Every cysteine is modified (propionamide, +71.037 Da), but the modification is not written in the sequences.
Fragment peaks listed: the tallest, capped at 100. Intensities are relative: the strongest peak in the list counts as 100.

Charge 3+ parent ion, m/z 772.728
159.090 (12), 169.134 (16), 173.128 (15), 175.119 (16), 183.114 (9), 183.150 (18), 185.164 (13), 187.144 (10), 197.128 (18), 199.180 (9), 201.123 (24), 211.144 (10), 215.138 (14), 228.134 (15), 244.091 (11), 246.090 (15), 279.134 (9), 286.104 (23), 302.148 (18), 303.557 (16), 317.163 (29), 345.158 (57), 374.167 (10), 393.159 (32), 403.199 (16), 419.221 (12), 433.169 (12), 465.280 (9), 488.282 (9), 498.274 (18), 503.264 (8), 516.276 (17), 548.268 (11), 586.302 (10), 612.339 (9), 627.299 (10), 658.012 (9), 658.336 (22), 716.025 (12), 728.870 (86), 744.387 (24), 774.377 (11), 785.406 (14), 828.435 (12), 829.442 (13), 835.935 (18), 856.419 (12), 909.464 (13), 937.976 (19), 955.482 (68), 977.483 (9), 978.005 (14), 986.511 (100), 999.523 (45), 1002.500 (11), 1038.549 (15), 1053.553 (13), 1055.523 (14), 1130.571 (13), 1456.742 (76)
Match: LGCPGFTLPEFKPNPVEGGASK - confident, 99%
PTMs: only the fixed ones
Calculated mass: 2315.1620 Da
Matched intensity: 58%
Bond coverage: 12 of 21
From protein: Glutamate--cysteine ligase (GCLC, A0A3Q1MN33)
Precursor neutral mass: 2315.162 Da
Stretches of unproven order: L1-G2, P9-K12, P13-N14, P15-V16, G19-K22
Interpreted peaks: 169.134: int PV-28, 183.150: int LP-28, 187.144: int TL-28, 197.128: int PV, 211.144: int LP, 215.138: int TL, 244.091: int EGG, 302.148: int PGF, 317.163: a3, 345.158: b3, 374.167: int PEF, 403.199: int PGFT, 419.221: y5, 548.268: y6, 658.012: y19(3+), 716.025: y20(3+), 728.870: y14(2+), 744.387: y8, 785.406: y15(2+), 835.935: y16(2+), 909.464: y17(2+), 937.976: y18(2+), 955.482: y10, 978.005: b18(2+), 986.511: y19(2+), 1456.742: y14

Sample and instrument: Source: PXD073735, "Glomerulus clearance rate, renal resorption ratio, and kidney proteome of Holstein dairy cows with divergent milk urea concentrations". The sample under study is from Bos taurus. Recorded for this sample: strain: German Holstein; material: kidney cortex and medulla; medium: total mixed ration, 15% crude protein. The peptides come from proteins digested with trypsin. Measured on Q Exactive HF.